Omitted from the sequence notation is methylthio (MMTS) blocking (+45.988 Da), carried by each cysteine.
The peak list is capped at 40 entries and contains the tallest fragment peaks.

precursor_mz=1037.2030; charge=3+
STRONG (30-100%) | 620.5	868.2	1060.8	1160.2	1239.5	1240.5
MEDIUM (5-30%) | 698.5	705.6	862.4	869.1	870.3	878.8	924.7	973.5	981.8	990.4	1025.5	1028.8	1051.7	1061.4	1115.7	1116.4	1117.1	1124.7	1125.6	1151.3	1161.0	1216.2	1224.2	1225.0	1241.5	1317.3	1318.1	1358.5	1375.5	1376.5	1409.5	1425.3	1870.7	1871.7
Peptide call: LFSEWQAQGTNIPLDGIPSNATAGTPKPAK (confidence 0.90)
Formula: C139H217N37O44
Calculated monoisotopic mass: 3108.5880 Da
Mass error: -0.3 ppm
Intensity explained: 73%
Backbone bonds with an ion: 12 of 29
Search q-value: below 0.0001
Protein: DRBM domain-containing protein (BEMITA_LOCUS1306, A0A9P0A0V4)
Protein positions: 253-282
Neutral mass: 3108.587 Da
Residues the ladder does not order: L1-F2, S3-E4, G9-T10, P13-D15, G16-I17, P18-A21, T22-K30
Assigned peaks:
620.5: y13++
705.6: y15++
862.4: b7+
868.2: y18++
870.3: y9+
924.7: y19++
981.8: y20++
990.4: b8+
1060.8: y22++
1115.7: y23-H2O++
1124.7: y23++
1160.2: y24++
1224.2: y25++
1239.5: y13+
1240.5: y13+ 13C
1317.3: y26++
1358.5: b12-NH3+
1375.5: b12+
1376.5: b12+ 13C
1409.5: y15+
1425.3: y28++
1870.7: b17+
1871.7: b17+ 13C

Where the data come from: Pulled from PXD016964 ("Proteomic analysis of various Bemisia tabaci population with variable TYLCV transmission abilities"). The specimen is from Bemisia tabaci. Recorded for this sample: material: whole adult insects; medium: cotton seedlings. Proteolysis: trypsin. The mass spectrometer used for acquisition was LTQ Orbitrap Velos. Fragment m/z values are accurate only to about 0.5.